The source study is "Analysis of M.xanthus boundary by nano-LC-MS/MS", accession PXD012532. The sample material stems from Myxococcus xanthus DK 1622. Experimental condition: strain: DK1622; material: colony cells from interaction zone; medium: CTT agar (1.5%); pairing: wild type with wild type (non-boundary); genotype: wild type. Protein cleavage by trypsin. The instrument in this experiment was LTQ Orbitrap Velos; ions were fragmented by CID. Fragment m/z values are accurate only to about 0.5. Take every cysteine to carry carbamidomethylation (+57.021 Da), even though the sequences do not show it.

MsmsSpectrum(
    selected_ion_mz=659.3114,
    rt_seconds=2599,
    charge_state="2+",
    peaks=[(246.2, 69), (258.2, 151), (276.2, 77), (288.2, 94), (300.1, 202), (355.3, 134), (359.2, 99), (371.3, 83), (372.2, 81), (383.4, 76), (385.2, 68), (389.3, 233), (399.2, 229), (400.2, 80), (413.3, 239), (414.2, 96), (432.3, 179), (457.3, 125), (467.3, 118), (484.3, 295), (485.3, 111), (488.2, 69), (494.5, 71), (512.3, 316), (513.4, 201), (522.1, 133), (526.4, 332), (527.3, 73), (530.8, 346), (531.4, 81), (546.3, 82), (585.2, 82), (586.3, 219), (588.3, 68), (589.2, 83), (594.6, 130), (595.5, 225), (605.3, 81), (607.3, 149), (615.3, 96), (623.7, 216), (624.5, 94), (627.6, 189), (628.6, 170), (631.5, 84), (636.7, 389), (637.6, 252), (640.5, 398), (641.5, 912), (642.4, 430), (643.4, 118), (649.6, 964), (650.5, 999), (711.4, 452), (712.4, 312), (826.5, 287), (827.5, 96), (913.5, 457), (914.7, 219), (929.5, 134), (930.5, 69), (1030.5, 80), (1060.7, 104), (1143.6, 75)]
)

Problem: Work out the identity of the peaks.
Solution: y2 +LR 288.2 | y3 +T 389.3 | y4 +H 526.4 | y6 +GQ 711.4 | y7 +D 826.5 | y8 +S 913.5 | y8(2+) 457.3 | y9 +F 1060.7 | y9(2+) 530.8 | y10(2+) +E 595.5 | b3 +AGE 258.2 | b6 +FSD 607.3 | b9 +GQH 929.5 | b10 +T 1030.5 | b11 +L 1143.6 | y3-H2O 371.3 | parent-H2O(2+) 650.5 | y4 13C 527.3 | y7 13C 827.5 | y8 13C 914.7 | b9 13C 930.5

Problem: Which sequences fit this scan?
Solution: {"AGEFSDGQHTLR": "almost certain"}

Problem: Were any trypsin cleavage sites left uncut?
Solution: None present.

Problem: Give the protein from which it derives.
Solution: Glutamine--tRNA ligase (glnS, Q1D9U0), residues 165 to 176.

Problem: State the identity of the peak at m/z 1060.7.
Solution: For m/z 1060.7, the assignment is y9: the last 9 residues (FSDGQHTLR), charge 1+.

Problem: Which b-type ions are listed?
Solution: b3, b6, b9, b10 and b11.